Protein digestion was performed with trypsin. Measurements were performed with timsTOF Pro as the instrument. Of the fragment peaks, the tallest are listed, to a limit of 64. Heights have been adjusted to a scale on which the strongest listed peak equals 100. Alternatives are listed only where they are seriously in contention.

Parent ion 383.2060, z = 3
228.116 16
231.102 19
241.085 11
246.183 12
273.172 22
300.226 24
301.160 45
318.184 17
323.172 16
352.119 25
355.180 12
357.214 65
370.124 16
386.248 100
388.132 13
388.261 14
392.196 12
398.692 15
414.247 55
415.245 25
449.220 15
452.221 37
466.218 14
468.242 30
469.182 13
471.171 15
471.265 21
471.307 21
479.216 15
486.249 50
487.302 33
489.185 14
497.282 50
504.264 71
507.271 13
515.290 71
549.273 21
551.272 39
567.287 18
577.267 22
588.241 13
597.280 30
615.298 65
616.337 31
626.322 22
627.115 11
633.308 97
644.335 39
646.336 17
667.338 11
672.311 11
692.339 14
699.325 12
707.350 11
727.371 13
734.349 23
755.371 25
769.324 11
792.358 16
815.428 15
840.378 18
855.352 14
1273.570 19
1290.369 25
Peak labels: 246.183 is y(2) +VK | 504.264 is y(4) +EE | 633.308 is y(5) +E | 734.349 is y(6) +T | 301.160 is b(3) +SRG | 414.247 is b(4) +I | 515.290 is b(5) +T | 644.335 is b(6) +E | 357.214 is y(3)-H2O | 486.249 is y(4)-H2O | 615.298 is y(5)-H2O | 497.282 is b(5)-H2O | 626.322 is b(6)-H2O | 755.371 is b(7)-H2O | 273.172 is a(3) | 386.248 is a(4) | 616.337 is a(6) | 370.124 is int EEE-H2O | 388.132 is int EEE | 489.185 is int TEEE
Peptide: SRGITEEEVK (98%)
Mods: none
Precursor mass error: +7.0 ppm
Intensity explained: 53%
Bond coverage: 5 of 9
Measured neutral mass: 1146.596 Da
Residues the ladder does not order: S1-G3, V9-K10